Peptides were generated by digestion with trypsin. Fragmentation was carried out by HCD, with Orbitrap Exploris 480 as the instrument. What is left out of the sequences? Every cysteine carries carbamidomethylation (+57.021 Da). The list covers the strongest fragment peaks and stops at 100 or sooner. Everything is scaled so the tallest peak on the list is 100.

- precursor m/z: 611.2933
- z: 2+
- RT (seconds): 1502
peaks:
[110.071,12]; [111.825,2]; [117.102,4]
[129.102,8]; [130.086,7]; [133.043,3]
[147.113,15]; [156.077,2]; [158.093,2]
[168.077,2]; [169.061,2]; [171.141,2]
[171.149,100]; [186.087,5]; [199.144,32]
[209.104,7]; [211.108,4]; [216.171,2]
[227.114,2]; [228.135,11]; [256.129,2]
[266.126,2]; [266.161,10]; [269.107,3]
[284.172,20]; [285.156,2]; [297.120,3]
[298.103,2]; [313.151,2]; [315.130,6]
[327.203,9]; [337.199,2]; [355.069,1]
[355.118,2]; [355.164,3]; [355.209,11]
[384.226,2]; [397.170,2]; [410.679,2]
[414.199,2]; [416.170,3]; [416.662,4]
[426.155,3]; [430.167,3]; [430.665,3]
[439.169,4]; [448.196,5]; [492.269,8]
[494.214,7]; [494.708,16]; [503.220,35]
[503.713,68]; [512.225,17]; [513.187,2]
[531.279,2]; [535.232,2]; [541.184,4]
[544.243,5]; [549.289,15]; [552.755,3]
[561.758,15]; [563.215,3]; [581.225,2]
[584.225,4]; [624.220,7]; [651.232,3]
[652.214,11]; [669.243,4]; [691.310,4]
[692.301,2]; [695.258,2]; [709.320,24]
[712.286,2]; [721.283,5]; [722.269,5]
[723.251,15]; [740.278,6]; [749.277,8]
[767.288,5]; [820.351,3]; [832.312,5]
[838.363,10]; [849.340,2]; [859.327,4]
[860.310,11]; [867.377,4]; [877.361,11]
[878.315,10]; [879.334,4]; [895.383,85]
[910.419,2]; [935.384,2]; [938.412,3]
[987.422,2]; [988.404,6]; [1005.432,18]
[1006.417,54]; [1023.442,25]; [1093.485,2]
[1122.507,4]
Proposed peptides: {"VVQGECGHAHK": 0.99}
PTMs: only the fixed ones
Theoretical neutral mass: 1220.5720 Da
Matched intensity: 74%
Precursor neutral mass: 1220.572 Da
Stretches of unproven order: none
Annotation: 147.113 (y1), 284.172 (y2), 355.209 (y3), 492.269 (y4), 549.289 (y5), 709.320 (y6), 355.164 (y6++), 838.363 (y7), 895.383 (y8), 448.196 (y8++), 1023.442 (y9), 512.225 (y9++), 1122.507 (y10), 561.758 (y10++), 199.144 (b2), 327.203 (b3), 384.226 (b4), 867.377 (b8), 938.412 (b9), 129.102 (y1-H2O), 130.086 (y1-NH3), 266.161 (y2-H2O), 337.199 (y3-H2O), 820.351 (y7-H2O), 410.679 (y7-H2O++), 1005.432 (y9-H2O), 1006.417 (y9-NH3), 503.220 (y9-H2O++), 503.713 (y9-NH3++), 552.755 (y10-H2O++), 171.149 (a2), 910.419 (a9), 158.093 (internal QG-CO), 186.087 (internal QG), 209.104 (internal HA), 228.135 (internal VQ), 266.126 (internal GHA), 285.156 (internal VQG), 297.120 (internal QGE-H2O), 315.130 (internal QGE), 355.118 (internal CGH), 414.199 (internal VQGE), 426.155 (internal CGHA), 110.071 (immonium H), 133.043 (immonium C(cam))